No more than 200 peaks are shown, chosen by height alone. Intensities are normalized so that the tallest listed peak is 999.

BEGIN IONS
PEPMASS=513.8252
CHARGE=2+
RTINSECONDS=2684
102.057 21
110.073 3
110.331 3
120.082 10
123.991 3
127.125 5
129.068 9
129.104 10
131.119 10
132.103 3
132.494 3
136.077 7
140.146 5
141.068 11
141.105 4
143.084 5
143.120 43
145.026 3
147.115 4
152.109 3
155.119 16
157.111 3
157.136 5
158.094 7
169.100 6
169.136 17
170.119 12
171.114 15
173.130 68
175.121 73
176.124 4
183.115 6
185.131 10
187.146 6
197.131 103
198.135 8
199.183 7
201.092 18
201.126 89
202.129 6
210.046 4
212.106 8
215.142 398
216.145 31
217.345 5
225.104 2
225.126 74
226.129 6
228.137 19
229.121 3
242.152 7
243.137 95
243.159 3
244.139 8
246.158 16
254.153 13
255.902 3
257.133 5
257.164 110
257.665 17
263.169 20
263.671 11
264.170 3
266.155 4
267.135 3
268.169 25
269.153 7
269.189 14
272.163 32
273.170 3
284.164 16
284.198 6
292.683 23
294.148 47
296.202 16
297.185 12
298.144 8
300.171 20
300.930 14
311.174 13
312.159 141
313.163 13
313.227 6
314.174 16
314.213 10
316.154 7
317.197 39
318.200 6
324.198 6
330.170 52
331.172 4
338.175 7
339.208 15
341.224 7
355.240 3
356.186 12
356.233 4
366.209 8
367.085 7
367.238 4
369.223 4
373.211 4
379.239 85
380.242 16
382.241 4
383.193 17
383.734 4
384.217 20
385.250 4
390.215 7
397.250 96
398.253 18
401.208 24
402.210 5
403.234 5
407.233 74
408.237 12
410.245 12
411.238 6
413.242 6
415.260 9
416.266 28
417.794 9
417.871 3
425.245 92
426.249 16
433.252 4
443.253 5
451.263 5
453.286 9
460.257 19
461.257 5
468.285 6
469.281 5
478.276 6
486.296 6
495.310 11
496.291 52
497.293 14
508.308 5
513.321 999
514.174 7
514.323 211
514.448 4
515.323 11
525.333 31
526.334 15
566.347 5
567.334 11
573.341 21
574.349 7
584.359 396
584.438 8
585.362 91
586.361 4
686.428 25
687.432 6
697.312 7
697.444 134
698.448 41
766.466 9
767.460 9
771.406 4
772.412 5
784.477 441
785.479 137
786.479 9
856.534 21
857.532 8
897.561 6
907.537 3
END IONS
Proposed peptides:
* AVGILIGAQGK: 90%
Mods: none | Formula: C46H83N13O13 | Theoretical neutral mass: 1025.6233 Da | Error: +12.2 ppm | Intensity explained: 4%
Labelled peaks: a2 (143.120); y7 (686.428); y6 (573.341); y9 (856.534); y5 (460.257); b3 (228.137); b2 (171.114); y1-H2O (129.104); y9 isotope (857.532); y6 isotope (574.349); b4 (341.224); a4 (313.227); y7 isotope (687.432); y4 (403.234); y5 isotope (461.257); y1 (147.115)
Further peaks fit a co-eluting peptide: ELSLAPVAAR (2+, m/z 513.81): y1 (175.121); b2 (243.137); y2 (246.158); y3 (317.197); b3 (330.170); y4 (416.266); b4 (443.253); y5 (513.321); y6 (584.359); y7 (697.444); y8 (784.477); y9 (897.561)

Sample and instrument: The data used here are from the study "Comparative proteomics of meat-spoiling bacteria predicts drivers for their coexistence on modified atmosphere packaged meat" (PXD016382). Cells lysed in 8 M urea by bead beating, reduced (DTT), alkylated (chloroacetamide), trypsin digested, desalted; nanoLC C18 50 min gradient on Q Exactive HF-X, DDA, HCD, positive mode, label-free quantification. Experimental condition: material: bacterial cells; medium: meat simulation medium; time: exponential growth phase. Cleaved with trypsin. The spectra come from Q Exactive HF-X, and fragmentation was by HCD.